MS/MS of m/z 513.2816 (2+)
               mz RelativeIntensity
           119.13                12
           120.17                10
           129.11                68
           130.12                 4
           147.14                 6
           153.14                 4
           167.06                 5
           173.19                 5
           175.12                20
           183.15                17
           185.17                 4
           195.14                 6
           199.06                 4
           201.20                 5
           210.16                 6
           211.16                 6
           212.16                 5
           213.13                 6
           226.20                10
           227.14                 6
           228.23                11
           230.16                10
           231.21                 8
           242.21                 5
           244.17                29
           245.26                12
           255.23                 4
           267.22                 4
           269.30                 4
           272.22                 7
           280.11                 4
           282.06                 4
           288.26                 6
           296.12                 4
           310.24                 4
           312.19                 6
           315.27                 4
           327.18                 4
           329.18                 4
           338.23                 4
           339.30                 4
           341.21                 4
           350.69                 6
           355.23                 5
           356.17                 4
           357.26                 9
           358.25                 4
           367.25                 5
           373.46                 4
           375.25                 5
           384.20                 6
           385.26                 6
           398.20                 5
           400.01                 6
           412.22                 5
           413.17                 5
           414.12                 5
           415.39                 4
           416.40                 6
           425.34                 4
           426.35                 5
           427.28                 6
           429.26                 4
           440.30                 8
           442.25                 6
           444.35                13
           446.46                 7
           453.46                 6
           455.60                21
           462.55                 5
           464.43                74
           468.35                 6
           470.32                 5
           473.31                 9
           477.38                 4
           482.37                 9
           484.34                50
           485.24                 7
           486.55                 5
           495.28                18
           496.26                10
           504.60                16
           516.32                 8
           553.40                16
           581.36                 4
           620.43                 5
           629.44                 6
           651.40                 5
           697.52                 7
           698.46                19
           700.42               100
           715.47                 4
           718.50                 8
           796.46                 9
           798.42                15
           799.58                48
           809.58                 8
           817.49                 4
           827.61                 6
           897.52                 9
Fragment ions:
m/z 175.12: y1
m/z 210.16: b2-H2O
m/z 228.23: b2
m/z 288.26: y2
m/z 357.26: b3-H2O
m/z 375.25: b3
m/z 444.35: b4-H3PO4
m/z 464.43: p-H3PO4 2+
m/z 484.34: y4
m/z 485.24: y4 isotope
m/z 504.60: p-H2O 2+
m/z 553.40: y5-H3PO4
m/z 651.40: y5
m/z 700.42: y6-H3PO4
m/z 798.42: y6
m/z 799.58: y7-H3PO4
m/z 897.52: y7
Rank 1: KVFS[Phospho]PVIR 0.80; alternatively KVFS[Phospho]IVPR 0.10
Neutral mass: 1024.549 Da

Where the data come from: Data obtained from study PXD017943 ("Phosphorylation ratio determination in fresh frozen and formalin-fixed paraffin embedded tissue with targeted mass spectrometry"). The biological source of the sample is Homo sapiens. Conditions of this sample: material: formalin-fixed paraffin-embedded brain tissue; clinical group: glioblastoma multiforme. Note that the instrument was Orbitrap Fusion Lumos. MS2 resolution: low (0.5 m/z tolerance).